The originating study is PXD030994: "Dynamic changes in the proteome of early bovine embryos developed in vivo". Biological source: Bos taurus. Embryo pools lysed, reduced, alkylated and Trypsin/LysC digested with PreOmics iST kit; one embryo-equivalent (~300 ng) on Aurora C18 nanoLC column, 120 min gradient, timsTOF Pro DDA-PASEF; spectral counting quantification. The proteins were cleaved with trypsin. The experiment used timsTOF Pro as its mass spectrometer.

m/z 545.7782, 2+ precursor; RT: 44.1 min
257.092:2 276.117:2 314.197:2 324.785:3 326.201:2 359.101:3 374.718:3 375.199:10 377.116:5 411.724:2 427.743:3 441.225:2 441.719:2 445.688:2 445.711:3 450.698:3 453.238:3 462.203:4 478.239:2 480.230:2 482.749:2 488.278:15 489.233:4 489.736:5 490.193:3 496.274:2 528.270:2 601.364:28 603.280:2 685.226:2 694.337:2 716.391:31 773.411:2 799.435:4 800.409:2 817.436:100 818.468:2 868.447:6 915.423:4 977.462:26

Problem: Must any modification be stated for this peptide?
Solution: Yes, it bears carbamidomethylation on C2.

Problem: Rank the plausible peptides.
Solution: LC(cam)TDLLAER
Estimated confidence: confident

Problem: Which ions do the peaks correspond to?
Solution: 375.199 = y3, 488.278 = y4, 601.364 = y5, 716.391 = y6, 817.436 = y7, 977.462 = y8, 489.233 = y8 2+, 490.193 = b4, 603.280 = b5, 799.435 = y7-H2O, 800.409 = y7-NH3, 480.230 = y8-H2O 2+